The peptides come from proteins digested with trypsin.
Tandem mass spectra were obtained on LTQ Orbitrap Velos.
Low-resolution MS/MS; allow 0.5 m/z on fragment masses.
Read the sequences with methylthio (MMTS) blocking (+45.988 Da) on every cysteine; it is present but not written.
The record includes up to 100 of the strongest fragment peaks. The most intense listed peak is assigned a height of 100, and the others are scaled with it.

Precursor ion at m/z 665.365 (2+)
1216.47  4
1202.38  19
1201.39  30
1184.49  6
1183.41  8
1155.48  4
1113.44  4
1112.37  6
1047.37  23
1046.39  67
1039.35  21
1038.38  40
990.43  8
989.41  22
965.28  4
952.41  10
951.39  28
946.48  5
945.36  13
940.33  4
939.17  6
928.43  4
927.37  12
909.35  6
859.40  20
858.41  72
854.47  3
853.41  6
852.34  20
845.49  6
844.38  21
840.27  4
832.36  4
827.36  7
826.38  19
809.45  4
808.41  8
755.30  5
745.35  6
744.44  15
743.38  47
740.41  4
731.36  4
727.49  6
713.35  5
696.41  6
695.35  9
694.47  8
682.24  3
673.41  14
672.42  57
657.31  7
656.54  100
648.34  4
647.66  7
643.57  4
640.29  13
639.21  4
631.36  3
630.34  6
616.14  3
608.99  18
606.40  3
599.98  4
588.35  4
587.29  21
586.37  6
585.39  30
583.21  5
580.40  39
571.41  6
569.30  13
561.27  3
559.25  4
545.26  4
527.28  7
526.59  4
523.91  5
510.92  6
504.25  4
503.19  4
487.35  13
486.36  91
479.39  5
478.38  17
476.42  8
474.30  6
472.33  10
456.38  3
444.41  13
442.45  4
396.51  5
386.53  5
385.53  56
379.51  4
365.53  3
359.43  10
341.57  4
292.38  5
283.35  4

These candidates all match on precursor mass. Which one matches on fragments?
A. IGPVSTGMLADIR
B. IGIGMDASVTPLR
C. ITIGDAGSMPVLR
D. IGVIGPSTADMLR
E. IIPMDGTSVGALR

Candidate B. b and y ions with a match: 9 for A, 19 for B, 6 for C, 5 for D and 5 for E.

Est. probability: 99%
Ions assigned: b5 = 472.33 | y4 = 486.36 | y4 13C = 487.35 | a6 = 559.25 | b6-H2O = 569.30 | y11^2 = 580.40 | y5 = 585.39 | y5 13C = 586.37 | b6 = 587.29 | b6 13C = 588.35 | y12^2 = 608.99 | a7 = 630.34 | b7-H2O = 640.29 | prec-H2O^2 = 656.54 | y6 = 672.42 | y6 13C = 673.41 | y7 = 743.38 | y7 13C = 744.44 | b8 = 745.35 | b9-H2O = 826.38 | b9-H2O 13C = 827.36 | b9 = 844.38 | b9 13C = 845.49 | y8 = 858.41 | y8 13C = 859.40 | b10-H2O = 927.37 | b10-H2O 13C = 928.43 | b10 = 945.36 | b10 13C = 946.48 | y9 = 989.41 | y9 13C = 990.43 | y10 = 1046.39 | y10 13C = 1047.37